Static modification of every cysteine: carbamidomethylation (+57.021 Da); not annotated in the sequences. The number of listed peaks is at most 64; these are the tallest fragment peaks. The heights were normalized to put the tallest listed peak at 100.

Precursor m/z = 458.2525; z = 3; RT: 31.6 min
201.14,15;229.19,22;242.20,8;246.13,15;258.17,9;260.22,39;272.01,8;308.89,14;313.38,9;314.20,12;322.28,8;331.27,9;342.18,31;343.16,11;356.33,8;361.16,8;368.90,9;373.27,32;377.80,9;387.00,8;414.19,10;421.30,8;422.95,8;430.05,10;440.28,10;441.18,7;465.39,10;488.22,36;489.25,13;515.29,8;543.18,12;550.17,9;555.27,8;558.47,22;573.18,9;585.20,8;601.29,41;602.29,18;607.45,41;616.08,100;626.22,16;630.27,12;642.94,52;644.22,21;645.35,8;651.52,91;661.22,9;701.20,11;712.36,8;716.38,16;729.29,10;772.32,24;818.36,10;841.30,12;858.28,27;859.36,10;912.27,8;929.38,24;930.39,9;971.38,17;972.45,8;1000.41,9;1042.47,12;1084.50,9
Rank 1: AADRETQLDLIK
Chance of being right: 99%
Other candidates: none found
Mods: none
Calculated mass: 1371.7358 Da
Explained intensity: 47%
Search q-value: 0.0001
Protein match: Uric acid degradation bifunctional protein PucL (pucL, O32141)
Species: Bacillus subtilis
Fragment ions: 260.22 is y2, 373.27 is y3, 488.22 is y4, 601.29 is y5, 558.47 is y9^2, 616.08 is y10^2, 651.52 is y11^2, 258.17 is b3, 414.19 is b4, 543.18 is b5, 644.22 is b6, 772.32 is b7, 1000.41 is b9, 242.20 is y2-18, 712.36 is y6-17, 626.22 is b6-18, 377.80 is b7-18^2, 489.25 is y4+i, 602.29 is y5+i, 645.35 is b6+i

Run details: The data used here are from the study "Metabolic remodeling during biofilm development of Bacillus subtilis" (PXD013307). Source species: Bacillus subtilis subsp. subtilis NCIB 3610 = ATCC 6051 = DSM 10. The sample: strain: NCIB 3610; material: pellicle biofilm cells; time: 32 h. The proteins had been digested by trypsin. The method of fragmentation was HCD. MS2 resolution: low (0.5 m/z tolerance).